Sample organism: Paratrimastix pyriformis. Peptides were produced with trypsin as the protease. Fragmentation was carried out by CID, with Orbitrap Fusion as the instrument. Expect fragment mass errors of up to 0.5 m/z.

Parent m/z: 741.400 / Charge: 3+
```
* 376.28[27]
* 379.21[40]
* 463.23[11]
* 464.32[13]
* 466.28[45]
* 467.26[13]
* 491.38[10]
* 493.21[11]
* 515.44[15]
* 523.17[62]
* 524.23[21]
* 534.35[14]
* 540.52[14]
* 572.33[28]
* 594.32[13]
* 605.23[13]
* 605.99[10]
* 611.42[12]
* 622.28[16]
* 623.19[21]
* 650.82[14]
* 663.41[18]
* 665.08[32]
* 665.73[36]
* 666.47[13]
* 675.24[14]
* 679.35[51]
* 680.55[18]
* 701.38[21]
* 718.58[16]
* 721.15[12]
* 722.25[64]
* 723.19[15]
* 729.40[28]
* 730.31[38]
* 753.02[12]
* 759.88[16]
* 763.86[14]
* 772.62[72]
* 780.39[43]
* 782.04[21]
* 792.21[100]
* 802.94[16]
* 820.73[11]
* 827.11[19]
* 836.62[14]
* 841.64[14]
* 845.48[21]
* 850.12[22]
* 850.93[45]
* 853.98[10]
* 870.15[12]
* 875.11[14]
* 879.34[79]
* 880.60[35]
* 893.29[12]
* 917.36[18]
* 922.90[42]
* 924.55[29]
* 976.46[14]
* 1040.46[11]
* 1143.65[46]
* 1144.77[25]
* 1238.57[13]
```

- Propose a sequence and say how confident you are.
  (tmt)-LWEGSDLIWLTGVGSGFR
Match confidence: 0.99
Other contenders: none found

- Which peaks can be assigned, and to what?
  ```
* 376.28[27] ?
* 379.21[40] y3
* 463.23[11] ?
* 464.32[13] ?
* 466.28[45] y4
* 467.26[13] y4 isotope
* 491.38[10] ?
* 493.21[11] ?
* 515.44[15] ?
* 523.17[62] y5
* 524.23[21] y5 isotope
* 534.35[14] ?
* 540.52[14] y10++
* 572.33[28] ?
* 594.32[13] ?
* 605.23[13] ?
* 605.99[10] ?
* 611.42[12] ?
* 622.28[16] y6
* 623.19[21] ?
* 650.82[14] ?
* 663.41[18] ?
* 665.08[32] ?
* 665.73[36] b9++
* 666.47[13] ?
* 675.24[14] ?
* 679.35[51] y7
* 680.55[18] y7 isotope
* 701.38[21] ?
* 718.58[16] ?
* 721.15[12] ?
* 722.25[64] b10++
* 723.19[15] ?
* 729.40[28] ?
* 730.31[38] ?
* 753.02[12] ?
* 759.88[16] ?
* 763.86[14] ?
* 772.62[72] b11++
* 780.39[43] y8
* 782.04[21] ?
* 792.21[100] b12-H2O++
* 802.94[16] ?
* 820.73[11] ?
* 827.11[19] ?
* 836.62[14] ?
* 841.64[14] b13-H2O++
* 845.48[21] ?
* 850.12[22] ?
* 850.93[45] b13++
* 853.98[10] ?
* 870.15[12] b14-H2O++
* 875.11[14] ?
* 879.34[79] b14++
* 880.60[35] ?
* 893.29[12] ?
* 917.36[18] b6
* 922.90[42] b15++
* 924.55[29] ?
* 976.46[14] ?
* 1040.46[11] ?
* 1143.65[46] b8
* 1144.77[25] b8 isotope
* 1238.57[13] ?
```

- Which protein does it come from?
  Phospholipid-transporting ATPase (PAPYR_5284, A0ABQ8UPZ3), residues 355 to 372.